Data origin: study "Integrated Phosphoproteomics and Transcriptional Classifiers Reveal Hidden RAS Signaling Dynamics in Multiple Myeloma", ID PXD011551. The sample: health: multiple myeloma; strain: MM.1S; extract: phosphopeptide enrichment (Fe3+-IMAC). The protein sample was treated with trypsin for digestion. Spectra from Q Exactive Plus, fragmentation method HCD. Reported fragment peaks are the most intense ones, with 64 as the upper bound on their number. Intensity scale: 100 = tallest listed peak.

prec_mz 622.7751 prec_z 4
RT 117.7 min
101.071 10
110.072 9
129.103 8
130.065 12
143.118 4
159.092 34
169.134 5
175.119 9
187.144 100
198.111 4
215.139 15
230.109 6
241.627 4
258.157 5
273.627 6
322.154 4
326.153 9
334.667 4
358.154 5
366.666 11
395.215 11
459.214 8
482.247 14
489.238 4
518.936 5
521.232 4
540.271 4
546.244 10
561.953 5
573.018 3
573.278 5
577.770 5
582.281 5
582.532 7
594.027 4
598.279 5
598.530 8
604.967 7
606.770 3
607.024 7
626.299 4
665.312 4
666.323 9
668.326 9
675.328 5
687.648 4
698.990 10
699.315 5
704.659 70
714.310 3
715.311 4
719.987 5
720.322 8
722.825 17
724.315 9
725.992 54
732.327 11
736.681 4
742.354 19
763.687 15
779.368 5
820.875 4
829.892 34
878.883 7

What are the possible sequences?
TLDS[Phospho]DEERPRPAPPDWSHM[Oxidation]R, probability 0.98

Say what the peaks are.
175.119 = y1 | 322.154 = y2 | 459.214 = y3 | 230.109 = y3^2 | 546.244 = y4 | 273.627 = y4^2 | 732.327 = y5 | 366.666 = y5^2 | 521.232 = y8^2 | 540.271 = y13^3 | 626.299 = y15^3 | 215.139 = b2 | 724.315 = b12^2 | 878.883 = b15^2 | 258.157 = y2-CH4SO | 395.215 = y3-CH4SO | 198.111 = y3-CH4SO^2 | 482.247 = y4-CH4SO | 241.627 = y4-CH4SO^2 | 668.326 = y5-CH4SO | 714.310 = y5-H2O | 334.667 = y5-CH4SO^2 | 358.154 = y5-NH3^2 | 675.328 = b12-H3PO4^2 | 829.892 = b15-H3PO4^2 | 187.144 = a2 | 598.279 = p-H3PO4^4 | 606.770 = p-CH4SO^4 | 110.072 = imm(H) | 159.092 = imm(W) | 598.530 = p-H3PO4^4+i | 607.024 = p-CH4SO^4+i

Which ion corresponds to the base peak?
Assignment for m/z 187.144: a2, i.e. the first 2 residues (TL), charge 1+, minus CO.